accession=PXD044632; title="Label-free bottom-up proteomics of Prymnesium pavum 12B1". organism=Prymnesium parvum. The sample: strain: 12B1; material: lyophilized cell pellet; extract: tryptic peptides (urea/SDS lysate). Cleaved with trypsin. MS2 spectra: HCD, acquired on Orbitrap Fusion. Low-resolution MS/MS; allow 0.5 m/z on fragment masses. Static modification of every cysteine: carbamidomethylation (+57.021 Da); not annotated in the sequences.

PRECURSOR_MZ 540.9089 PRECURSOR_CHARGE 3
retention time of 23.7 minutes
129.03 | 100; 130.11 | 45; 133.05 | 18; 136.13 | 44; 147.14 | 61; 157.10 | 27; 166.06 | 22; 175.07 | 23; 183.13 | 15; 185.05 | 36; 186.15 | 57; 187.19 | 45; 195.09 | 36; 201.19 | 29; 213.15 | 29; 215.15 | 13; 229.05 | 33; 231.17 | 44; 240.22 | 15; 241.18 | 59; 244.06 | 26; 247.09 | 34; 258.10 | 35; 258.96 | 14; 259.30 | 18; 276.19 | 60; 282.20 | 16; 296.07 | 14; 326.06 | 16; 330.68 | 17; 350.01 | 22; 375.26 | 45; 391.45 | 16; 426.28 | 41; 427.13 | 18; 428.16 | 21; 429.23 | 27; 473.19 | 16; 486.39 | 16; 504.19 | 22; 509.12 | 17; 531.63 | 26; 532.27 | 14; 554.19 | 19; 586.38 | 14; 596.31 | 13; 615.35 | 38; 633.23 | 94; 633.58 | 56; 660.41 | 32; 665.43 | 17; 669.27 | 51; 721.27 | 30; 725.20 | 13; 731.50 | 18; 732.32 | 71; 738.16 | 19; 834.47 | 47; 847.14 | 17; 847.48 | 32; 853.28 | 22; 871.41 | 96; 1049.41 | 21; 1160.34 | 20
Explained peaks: [(147.14, "y1"), (276.19, "y2"), (375.26, "y3"), (504.19, "y4"), (633.23, "y5"), (732.32, "y6"), (847.48, "y7"), (1049.41, "y9"), (554.19, "b5-H2O"), (669.27, "b6-H2O"), (231.17, "a2"), (738.16, "b13 2+ or y13-NH3 2+")]
Putative IDs:
1) EEGKQDSDVEEVEK (prob. 0.99)
Formula: C65H105N17O31
Monoisotopic mass: 1619.7162 Da
Bonds covered: 8 of 13
Observed mass: 1619.705 Da